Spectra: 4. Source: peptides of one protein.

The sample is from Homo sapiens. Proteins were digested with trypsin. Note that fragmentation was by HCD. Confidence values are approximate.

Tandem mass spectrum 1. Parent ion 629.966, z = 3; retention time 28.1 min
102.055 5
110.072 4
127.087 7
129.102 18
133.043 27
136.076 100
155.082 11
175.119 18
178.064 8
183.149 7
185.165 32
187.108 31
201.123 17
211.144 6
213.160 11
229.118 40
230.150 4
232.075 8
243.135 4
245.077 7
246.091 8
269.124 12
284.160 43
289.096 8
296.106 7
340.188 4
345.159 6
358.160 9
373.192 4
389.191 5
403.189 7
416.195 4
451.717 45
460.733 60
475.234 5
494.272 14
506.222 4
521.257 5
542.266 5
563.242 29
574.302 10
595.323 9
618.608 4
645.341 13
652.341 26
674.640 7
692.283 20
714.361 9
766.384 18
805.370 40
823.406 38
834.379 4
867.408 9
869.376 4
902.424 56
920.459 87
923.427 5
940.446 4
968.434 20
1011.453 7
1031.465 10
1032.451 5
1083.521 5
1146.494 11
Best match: [+43.0058]-TKAMVAC[+57.0215]YPGNGTGYVR (confident)
Identified fragments:
127.087 internal-PG-CO
133.043 immonium C(cam)
136.076 immonium Y
155.082 internal-PG
175.119 y1
229.118 b4-H2O++
232.075 internal-AC[+57.0215]
269.124 internal-PGN
373.192 internal-AMVA
403.189 b7++
460.733 y9++
475.234 b4
494.272 y4
542.266 y10++
574.302 b5
595.323 y5
645.341 b6
652.341 y6
766.384 y7
805.370 b7
823.406 y8
920.459 y9
968.434 b8
1083.521 y10

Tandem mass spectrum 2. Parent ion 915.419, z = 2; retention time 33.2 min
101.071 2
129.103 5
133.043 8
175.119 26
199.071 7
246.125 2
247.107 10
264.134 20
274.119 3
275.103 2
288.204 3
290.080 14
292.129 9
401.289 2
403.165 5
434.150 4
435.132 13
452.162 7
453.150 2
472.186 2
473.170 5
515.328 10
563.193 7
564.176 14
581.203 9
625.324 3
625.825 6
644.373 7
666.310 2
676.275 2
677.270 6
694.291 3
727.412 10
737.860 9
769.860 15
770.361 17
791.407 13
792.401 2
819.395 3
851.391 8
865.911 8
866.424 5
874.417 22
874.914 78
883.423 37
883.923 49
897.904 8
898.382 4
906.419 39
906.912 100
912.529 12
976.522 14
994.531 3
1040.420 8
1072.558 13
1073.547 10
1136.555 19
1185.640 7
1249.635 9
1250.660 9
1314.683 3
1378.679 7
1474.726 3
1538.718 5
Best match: QYC[+57.0215]ELC[+57.0215]GKM[+15.9949]ENLLR (confident)
Identified fragments:
101.071 a1
133.043 immonium C(cam)
175.119 y1
264.134 a2
274.119 b2-H2O
275.103 b2-NH3
288.204 y2
290.080 internal-C[+57.0215]E
292.129 b2
401.289 y3
403.165 internal-C[+57.0215]EL
434.150 b3-H2O
435.132 b3-NH3
452.162 b3
515.328 y4
563.193 b4-H2O
564.176 b4-NH3
581.203 b4
625.324 y10++
644.373 y5
676.275 b5-H2O
677.270 b5-NH3
694.291 b5
727.412 y6-CH4SO
737.860 y12-CH4SO++
769.860 y12++
770.361 y12++ isotope
791.407 y6
819.395 y13-CH4SO++
851.391 y13++
883.423 precursor-CH4SO++
883.923 precursor-CH4SO++ isotope
906.419 precursor-H2O++
906.912 precursor-NH3++
912.529 y8-CH4SO
976.522 y8
1072.558 y9-CH4SO
1136.555 y9
1185.640 y10-CH4SO
1249.635 y10
1314.683 y11-CH4SO
1378.679 y11
1538.718 y12

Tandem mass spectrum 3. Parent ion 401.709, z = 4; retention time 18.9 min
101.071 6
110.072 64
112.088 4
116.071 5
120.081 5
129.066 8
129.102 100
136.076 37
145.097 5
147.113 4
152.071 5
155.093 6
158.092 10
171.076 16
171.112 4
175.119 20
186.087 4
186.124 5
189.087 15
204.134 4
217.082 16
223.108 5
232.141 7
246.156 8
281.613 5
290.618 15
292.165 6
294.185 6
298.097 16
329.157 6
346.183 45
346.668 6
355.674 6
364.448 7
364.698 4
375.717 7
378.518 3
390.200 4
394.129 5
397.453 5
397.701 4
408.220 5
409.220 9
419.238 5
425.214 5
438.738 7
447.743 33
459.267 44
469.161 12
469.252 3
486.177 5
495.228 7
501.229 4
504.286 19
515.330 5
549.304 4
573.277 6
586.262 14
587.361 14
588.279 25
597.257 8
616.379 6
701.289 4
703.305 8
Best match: HC[+57.0215]NGKLGSYKINGR (confident)
Identified fragments:
110.072 immonium H
112.088 immonium R-NH3
136.076 immonium Y
158.092 y1-NH3
171.112 internal-LG
175.119 y1
186.124 internal-GK
232.141 y2
290.618 b5-NH3++
292.165 internal-YK
294.185 y5++
298.097 b2
329.157 y3-NH3
346.183 y3
346.668 b6-H2O++
355.674 b6++
375.717 y6++
394.129 b3-H2O
397.453 precursor-NH3++++
397.701 precursor-NH3++++ isotope
438.738 y8-H2O++
447.743 y8++
459.267 y4
469.161 b4
504.286 y9++
573.277 b10++
587.361 y5
597.257 b5

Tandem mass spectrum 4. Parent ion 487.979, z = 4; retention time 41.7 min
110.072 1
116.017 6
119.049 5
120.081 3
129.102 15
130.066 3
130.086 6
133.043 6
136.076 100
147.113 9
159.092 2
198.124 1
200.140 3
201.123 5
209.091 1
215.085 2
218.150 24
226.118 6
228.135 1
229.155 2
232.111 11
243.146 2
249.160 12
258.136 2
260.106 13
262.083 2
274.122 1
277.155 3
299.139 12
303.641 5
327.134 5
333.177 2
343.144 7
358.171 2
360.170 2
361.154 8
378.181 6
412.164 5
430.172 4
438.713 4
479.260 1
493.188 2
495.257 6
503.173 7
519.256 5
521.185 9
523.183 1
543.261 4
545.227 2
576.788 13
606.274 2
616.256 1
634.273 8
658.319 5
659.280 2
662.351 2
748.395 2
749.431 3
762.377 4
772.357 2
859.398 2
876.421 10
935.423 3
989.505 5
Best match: C[+57.0215]VTC[+57.0215]IYYLNKDWDAK (confident)
Identified fragments:
129.102 y1-H2O
130.086 y1-NH3
133.043 a1
136.076 immonium Y
147.113 y1
159.092 immonium W
200.140 y2-H2O
201.123 y2-NH3
218.150 y2
228.135 internal-LN
232.111 a2
243.146 internal-NK
249.160 internal-IY-CO
260.106 b2
262.083 internal-TC[+57.0215]
274.122 internal-C[+57.0215]I
277.155 internal-IY
299.139 internal-YY-CO
327.134 internal-YY
333.177 y3
343.144 b3-H2O
358.171 internal-NKD
361.154 b3
438.713 y7++
493.188 a4
495.257 y8++
503.173 b4-H2O
519.256 y4
521.185 b4
576.788 y9++
606.274 a5
616.256 b5-H2O
634.273 b5
762.377 y6
859.398 y7-NH3
876.421 y7
989.505 y8

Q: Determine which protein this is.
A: Egl nine homolog 1 (EGLN1, Q9GZT9).

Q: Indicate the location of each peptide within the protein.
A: QYCELCGKMENLLR (19-32), HCNGKLGSYKINGR (282-295), TKAMVACYPGNGTGYVR (296-312), CVTCIYYLNKDWDAK (323-337).

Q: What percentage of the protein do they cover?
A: The coverage comes to 60 of 426 residues, or 14%.